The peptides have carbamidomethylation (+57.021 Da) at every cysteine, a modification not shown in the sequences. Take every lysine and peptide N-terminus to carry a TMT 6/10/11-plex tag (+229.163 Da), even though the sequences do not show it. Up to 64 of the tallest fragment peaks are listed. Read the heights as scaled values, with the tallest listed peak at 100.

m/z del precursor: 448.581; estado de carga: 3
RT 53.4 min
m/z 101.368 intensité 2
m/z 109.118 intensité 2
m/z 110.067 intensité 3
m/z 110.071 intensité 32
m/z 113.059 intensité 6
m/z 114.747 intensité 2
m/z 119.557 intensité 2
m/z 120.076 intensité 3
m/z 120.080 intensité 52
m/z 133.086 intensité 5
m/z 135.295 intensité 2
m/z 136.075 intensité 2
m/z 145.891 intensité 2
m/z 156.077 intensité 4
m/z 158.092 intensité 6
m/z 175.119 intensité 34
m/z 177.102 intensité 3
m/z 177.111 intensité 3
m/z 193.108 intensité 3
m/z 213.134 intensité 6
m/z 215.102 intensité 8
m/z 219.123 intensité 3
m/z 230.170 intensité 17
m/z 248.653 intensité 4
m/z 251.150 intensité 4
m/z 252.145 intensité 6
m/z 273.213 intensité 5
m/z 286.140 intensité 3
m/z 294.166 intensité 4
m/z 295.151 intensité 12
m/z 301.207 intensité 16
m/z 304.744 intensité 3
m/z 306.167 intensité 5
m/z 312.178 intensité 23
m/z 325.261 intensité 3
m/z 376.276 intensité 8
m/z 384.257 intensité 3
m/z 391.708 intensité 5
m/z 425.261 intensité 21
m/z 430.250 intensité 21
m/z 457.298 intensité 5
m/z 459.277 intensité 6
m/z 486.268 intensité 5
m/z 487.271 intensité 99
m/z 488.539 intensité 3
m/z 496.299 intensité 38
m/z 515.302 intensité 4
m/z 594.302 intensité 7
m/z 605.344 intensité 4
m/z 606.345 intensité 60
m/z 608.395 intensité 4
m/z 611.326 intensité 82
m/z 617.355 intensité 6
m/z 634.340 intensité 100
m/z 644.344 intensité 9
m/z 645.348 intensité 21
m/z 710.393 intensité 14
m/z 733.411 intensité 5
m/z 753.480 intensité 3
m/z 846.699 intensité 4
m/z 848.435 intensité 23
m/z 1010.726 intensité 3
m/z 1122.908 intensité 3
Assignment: AEGFVDALHR
ID confidence: 99%
Elemental formula: C57[13C]4H95N16[15N]O17; Theoretical neutral mass: 1342.7196 Da; Explained intensity: 83%; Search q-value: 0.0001; Taxon: Felis catus; Order not fixed by the main ion series: none
Ions assigned:
175.119  y1
312.178  y2
425.261  y3
213.134  y3^2
496.299  y4
248.653  y4^2
611.326  y5
306.167  y5^2
710.393  y6
301.207  b1
430.250  b2
487.271  b3
634.340  b4
733.411  b5
848.435  b6
158.092  y1-17
294.166  y2-18
295.151  y2-17
594.302  y5-17
273.213  a1
459.277  a3
606.345  a4
215.102  int. VD
251.150  int. LH
286.140  int. VDA
110.071  imm H
120.080  imm F
230.170  tag ion

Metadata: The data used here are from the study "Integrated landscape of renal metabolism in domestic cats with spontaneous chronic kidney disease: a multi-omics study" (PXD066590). The sample analysed here came from Felis catus. Recorded for this sample: material: kidney medulla. Proteins were digested with trypsin. The mass spectrometer used for acquisition was Orbitrap Fusion Lumos.